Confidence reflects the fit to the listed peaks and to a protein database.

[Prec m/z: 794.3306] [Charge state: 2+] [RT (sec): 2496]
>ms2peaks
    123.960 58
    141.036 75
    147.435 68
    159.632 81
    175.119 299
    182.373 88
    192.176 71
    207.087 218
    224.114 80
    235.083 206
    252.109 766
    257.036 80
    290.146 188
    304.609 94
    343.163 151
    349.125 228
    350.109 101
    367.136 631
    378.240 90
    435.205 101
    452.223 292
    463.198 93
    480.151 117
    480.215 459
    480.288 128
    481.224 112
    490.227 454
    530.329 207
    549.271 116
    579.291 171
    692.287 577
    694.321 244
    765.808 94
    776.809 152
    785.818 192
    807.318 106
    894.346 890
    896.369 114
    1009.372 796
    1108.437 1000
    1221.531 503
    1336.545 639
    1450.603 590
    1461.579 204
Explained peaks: 175.119 (y1) | 224.114 (a2) | 235.083 (b2-NH3) | 252.109 (b2) | 290.146 (y2) | 343.163 (internal-NDI) | 349.125 (b3-H2O) | 350.109 (b3-NH3) | 367.136 (b3) | 452.223 (a4) | 463.198 (b4-NH3) | 480.215 (b4) | 490.227 (y4) | 579.291 (b5) | 692.287 (y6) | 694.321 (b6) | 785.818 (parent-NH3++) | 807.318 (y7) | 894.346 (y8) | 896.369 (b8) | 1009.372 (y9) | 1108.437 (y10) | 1221.531 (y11) | 1336.545 (y12) | 1450.603 (y13)
Match: HNDIVDSDSDAEDR (almost certain, 99%)
Mods: none
Chemical formula: C61H94N20O30
Precursor error: +1.4 ppm
Protein match: Nucleolar protein 14 (NOP14, P78316)
Protein positions: 140-153
Protein's organism: Homo sapiens
Residues the ladder does not order: S9-D10, A11-E12

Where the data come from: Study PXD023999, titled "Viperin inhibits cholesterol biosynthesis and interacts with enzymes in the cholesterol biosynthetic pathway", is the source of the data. Taxon: Homo sapiens. The sample: strain: HEK293T; material: cells; genotype: 3x-FLAG-viperin overexpression; treatment: anti-FLAG pull-down; extract: anti-FLAG immunoprecipitation. Proteolysis: trypsin. Acquisition details: instrument Orbitrap Fusion, fragmentation HCD.